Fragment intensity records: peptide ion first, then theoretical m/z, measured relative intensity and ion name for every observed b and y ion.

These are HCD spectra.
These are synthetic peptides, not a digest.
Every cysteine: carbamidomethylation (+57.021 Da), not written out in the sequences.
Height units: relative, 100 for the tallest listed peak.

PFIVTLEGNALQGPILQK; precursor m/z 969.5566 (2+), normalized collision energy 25
(147.113,13) <y1>
(245.128,83) <b2>
(275.171,36) <y2>
(358.213,100) <b3>
(388.255,47) <y3>
(457.281,63) <b4>
(541.322,11) <y10^2>
(558.329,41) <b5>
(598.392,33) <y5>
(655.414,94) <y6>
(671.413,26) <b6>
(783.472,45) <y7>
(800.455,39) <b7>
(857.477,8) <b8>
(896.556,32) <y8>
(967.594,22) <y9>
(971.520,10) <b9>
(1042.557,25) <b10>
(1081.636,22) <y10>
(1138.658,94) <y11>
(1155.641,15) <b11>
(1267.700,79) <y12>
(1283.699,19) <b12>
(1340.721,8) <b13>
(1380.785,37) <y13>
(1481.832,58) <y14>
(1550.858,8) <b15>
(1580.901,26) <y15>

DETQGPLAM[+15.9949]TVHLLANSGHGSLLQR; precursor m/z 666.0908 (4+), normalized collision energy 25
(175.119,1) <y1>
(245.077,17) <b2>
(346.124,7) <b3>
(474.183,2) <b4>
(501.611,1) <y14^3>
(531.205,5) <b5>
(570.299,1) <y11^2>
(617.328,5) <y17^3>
(641.007,7) <y18^3>
(673.399,2) <y6>
(678.702,1) <y19^3>
(711.053,44) <y20^3>
(730.060,100) <y21^3>
(751.913,3) <y14^2>
(772.746,17) <y22^3>
(801.447,2) <y15^2>
(806.429,18) <y23^3>
(851.971,1) <y16^2>
(925.489,2) <y17^2>
(961.007,1) <y18^2>
(1094.586,3) <y21^2>

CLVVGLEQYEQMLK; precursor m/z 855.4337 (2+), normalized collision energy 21
(147.113,15) <y1>
(260.197,9) <y2>
(274.122,46) <b2>
(373.190,100) <b3>
(391.237,9) <y3>
(472.259,53) <b4>
(519.296,10) <y4>
(529.280,9) <b5>
(642.364,21) <b6>
(648.339,10) <y5>
(669.342,9) <y11^2>
(718.876,13) <y12^2>
(771.407,11) <b7>
(811.402,14) <y6>
(899.466,7) <b8>
(939.460,16) <y7>
(1068.503,39) <y8>
(1181.587,15) <y9>
(1191.571,9) <b10>
(1238.609,95) <y10>
(1319.630,3) <b11>
(1337.677,59) <y11>
(1436.745,15) <y12>

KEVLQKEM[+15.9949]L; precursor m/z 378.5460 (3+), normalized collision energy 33
(132.102,64) <y1>
(258.145,38) <b2>
(357.213,100) <b3>
(428.250,25) <b7^2>
(470.297,19) <b4>
(536.275,22) <y4>
(598.356,19) <b5>

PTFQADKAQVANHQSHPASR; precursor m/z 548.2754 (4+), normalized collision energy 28
(175.119,5) <y1>
(199.108,39) <b2>
(215.624,6) <y4^2>
(327.670,4) <y6^2>
(391.699,3) <y7^2>
(430.241,42) <y4>
(460.228,18) <y8^2>
(468.236,5) <y13^3>
(474.235,8) <b4>
(510.934,19) <y14^3>
(517.250,32) <y9^2>
(541.934,34) <b15^3>
(543.783,29) <b10^2>
(545.272,5) <b5>
(549.277,15) <y15^3>
(552.768,26) <y10^2>
(567.300,15) <y5>
(572.956,35) <y16^3>
(587.620,14) <b16^3>
(602.302,27) <y11^2>
(615.642,8) <y17^3>
(654.332,28) <y6>
(660.299,15) <b6>
(664.665,100) <y18^3>
(666.332,19) <y12^2>
(698.347,58) <y19^3>
(701.850,16) <y13^2>
(782.390,7) <y7>
(812.397,6) <b15^2>
(823.411,7) <y15^2>
(858.930,15) <y16^2>
(859.431,15) <b8>

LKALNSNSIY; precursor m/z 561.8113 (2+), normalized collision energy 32
(182.081,100) <y1>
(242.186,11) <b2>
(295.165,9) <y2>
(313.223,5) <b3>
(371.216,4) <b7^2>
(414.732,15) <b8^2>
(426.307,7) <b4>
(540.350,6) <b5>
(627.382,7) <b6>
(741.425,11) <b7>
(828.457,69) <b8>
(941.541,19) <b9>
(1009.531,2) <y9>

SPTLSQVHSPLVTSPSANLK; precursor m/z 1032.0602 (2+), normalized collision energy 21
(147.113,7) <y1>
(374.240,16) <y3>
(399.224,15) <b4>
(614.314,24) <b6>
(629.362,36) <y6>
(713.383,77) <b7>
(716.394,21) <y7>
(817.441,37) <y8>
(832.952,23) <y16^2>
(850.442,85) <b8>
(889.494,16) <y17^2>
(902.465,18) <b18^2>
(916.510,15) <y9>
(937.474,87) <b9>
(940.018,45) <y18^2>
(959.007,32) <b19^2>
(1126.647,100) <y11>
(1147.611,25) <b11>
(1213.679,71) <y12>
(1246.679,40) <b12>
(1347.727,17) <b13>
(1350.738,68) <y13>
(1449.806,29) <y14>

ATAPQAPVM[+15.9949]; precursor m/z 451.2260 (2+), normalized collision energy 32
(166.053,100) <y1>
(173.092,8) <b2>
(265.122,9) <y2>
(362.174,47) <y3>
(433.212,22) <y4>
(469.241,4) <b5>
(540.278,8) <b6>
(658.323,12) <y6>
(729.360,2) <y7>
(736.399,3) <b8>

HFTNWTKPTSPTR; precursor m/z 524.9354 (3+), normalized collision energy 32
(175.119,4) <y1>
(187.113,1) <y3^2>
(276.167,1) <y2>
(285.135,18) <b2>
(329.680,19) <y6^2>
(343.656,1) <b5^2>
(373.219,4) <y3>
(386.182,3) <b3>
(393.727,4) <y7^2>
(460.251,11) <y4>
(500.225,9) <b4>
(506.754,1) <b8^2>
(537.291,1) <y9^2>
(561.299,13) <y5>
(594.312,2) <y10^2>
(600.793,1) <b10^2>
(644.836,7) <y11^2>
(658.352,100) <y6>
(686.305,11) <b5>
(718.370,12) <y12^2>
(786.447,10) <y7>
(887.495,5) <y8>
(915.447,2) <b7>
(1073.574,1) <y9>
(1187.617,1) <y10>